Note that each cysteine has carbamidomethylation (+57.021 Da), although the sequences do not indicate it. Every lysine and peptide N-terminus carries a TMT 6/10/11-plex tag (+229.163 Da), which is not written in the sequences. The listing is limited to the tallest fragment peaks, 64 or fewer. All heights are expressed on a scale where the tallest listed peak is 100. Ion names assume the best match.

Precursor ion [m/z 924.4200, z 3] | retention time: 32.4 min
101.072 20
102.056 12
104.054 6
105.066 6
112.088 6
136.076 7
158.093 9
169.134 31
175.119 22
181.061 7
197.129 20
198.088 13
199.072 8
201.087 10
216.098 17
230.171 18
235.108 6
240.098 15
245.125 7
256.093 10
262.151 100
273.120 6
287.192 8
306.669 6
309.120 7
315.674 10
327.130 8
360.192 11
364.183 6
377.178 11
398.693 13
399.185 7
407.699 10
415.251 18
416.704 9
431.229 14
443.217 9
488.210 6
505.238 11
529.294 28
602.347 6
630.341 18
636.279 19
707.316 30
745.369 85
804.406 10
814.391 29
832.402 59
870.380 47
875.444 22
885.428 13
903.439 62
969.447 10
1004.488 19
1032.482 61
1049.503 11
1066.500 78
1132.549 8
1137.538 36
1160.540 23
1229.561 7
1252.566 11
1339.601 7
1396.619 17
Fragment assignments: 175.119 = y1; 262.151 = y2; 377.178 = y3; 505.238 = y4; 636.279 = y5; 707.316 = y6; 870.380 = y7; 969.447 = y8; 1066.500 = y9; 1137.538 = y10; 1252.566 = y11; 1339.601 = y12; 1396.619 = y13; 287.192 = b1; 415.251 = b2; 529.294 = b3; 630.341 = b4; 745.369 = b5; 832.402 = b6; 903.439 = b7; 1032.482 = b8; 1160.540 = b9; 158.093 = y1-NH3; 245.125 = y2-NH3; 488.210 = y4-NH3; 814.391 = b6-H2O; 885.428 = b7-H2O; 1229.561 = b10-H2O; 602.347 = a4; 804.406 = a6; 875.444 = a7; 1004.488 = a8; 1132.549 = a9; 169.134 = internal PV-CO; 197.129 = internal PV; 198.088 = internal NT-H2O; 201.087 = internal AE; 216.098 = internal NT; 235.108 = internal YA; 273.120 = internal SQG; 360.192 = internal PVY; 431.229 = internal APVY; 101.072 = immonium Q; 102.056 = immonium E; 104.054 = immonium M; 112.088 = immonium R-NH3; 136.076 = immonium Y; 230.171 = tag ion
Possible identities: {"GQNTDSAEQSQGSDAPVYAMQDSR": "99%"}
Monoisotopic mass: 2770.2303 Da; Mass error: +2.8 ppm; Matched intensity: 89%; Source protein: Xin actin-binding repeat-containing protein 1 (Xirp1, O70373); Residues: 471-494

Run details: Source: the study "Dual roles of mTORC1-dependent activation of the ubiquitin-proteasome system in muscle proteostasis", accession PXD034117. The sample originates from Mus musculus. Sample conditions: material: skeletal muscle. Digestion enzyme: trypsin. Acquired on Q Exactive HF.